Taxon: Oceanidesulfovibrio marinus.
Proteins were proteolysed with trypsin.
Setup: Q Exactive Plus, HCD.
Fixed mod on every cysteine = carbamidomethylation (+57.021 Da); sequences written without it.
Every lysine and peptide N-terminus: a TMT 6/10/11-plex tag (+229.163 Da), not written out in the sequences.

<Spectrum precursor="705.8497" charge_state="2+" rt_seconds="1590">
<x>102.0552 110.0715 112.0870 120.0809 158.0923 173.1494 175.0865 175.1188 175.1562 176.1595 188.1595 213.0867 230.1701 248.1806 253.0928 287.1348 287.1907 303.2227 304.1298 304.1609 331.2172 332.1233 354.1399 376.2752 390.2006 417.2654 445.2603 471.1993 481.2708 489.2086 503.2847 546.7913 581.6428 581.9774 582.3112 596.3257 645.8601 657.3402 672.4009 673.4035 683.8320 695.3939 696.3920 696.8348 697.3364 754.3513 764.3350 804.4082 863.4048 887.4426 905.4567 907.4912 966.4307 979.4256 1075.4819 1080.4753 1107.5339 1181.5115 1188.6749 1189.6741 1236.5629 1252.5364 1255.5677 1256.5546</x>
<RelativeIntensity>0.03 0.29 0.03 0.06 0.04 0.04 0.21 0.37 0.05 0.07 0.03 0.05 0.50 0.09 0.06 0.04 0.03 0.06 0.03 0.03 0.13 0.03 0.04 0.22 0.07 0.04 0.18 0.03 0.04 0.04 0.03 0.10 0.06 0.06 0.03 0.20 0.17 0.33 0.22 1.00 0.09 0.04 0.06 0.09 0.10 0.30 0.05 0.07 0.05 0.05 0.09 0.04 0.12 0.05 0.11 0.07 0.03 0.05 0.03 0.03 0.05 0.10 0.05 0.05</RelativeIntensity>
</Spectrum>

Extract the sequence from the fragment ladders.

The precursor m/z of 705.8497 at charge 2+ translates to a neutral mass of 1409.685 Da.

y ladder from the C-terminus, baseline water + proton = 19.018:
y1 175.1188: +156.1010 = R
y2 304.1609: +129.0421 = E
y ion 754.3513: +450.1904 = a gap that this step does not resolve
y ion 966.4307: +212.0794 = a gap that could be D + P
y ion 1080.4753: +114.0446 = N
Mass difference, last y ion to MH+: 330.22 = T with the terminal +229.16

b ladder from the N-terminus, baseline proton = 1.007:
b1 331.2172: +330.2099 = T with the terminal +229.16
b2 445.2603: +114.0431 = N
b4 657.3402: +212.0799 = a gap that could be D + P
b5 804.4082: +147.0680 = F
b6 905.4567: +101.0485 = T
b ion 1107.5339: +202.0772 = a gap that could be A + M, or D + S, or T + T
b ion 1236.5629: +129.0290 = E
(MH+ - H2O) less the final b ion: 156.12 = R

These steps get as far as TN<gap 212.0799>FT<gap 202.0772>ER, leaving the gaps open.

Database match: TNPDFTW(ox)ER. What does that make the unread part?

PD weighs 212.080, for the gap of 212.0799.
W(ox) weighs 202.074, for the gap of 202.0772.
The whole peptide comes to 1409.678 Da, against 1409.685 measured.

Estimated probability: 0.90
Labelled peaks: 175.1188 y(1), 304.1609 y(2), 754.3513 y(5), 966.4307 y(7), 1080.4753 y(8), 331.2172 b(1), 445.2603 b(2), 657.3402 b(4), 804.4082 b(5), 905.4567 b(6), 1107.5339 b(7), 1236.5629 b(8), 158.0923 y(1)-NH3, 287.1348 y(2)-NH3, 489.2086 y(3)-NH3, 887.4426 b(6)-H2O, 303.2227 a(1), 417.2654 a(2), 696.8348 precursor-H2O++, 697.3364 precursor-NH3++, 102.0552 immonium E, 112.0870 immonium R-NH3, 120.0809 immonium F, 230.1701 intact tag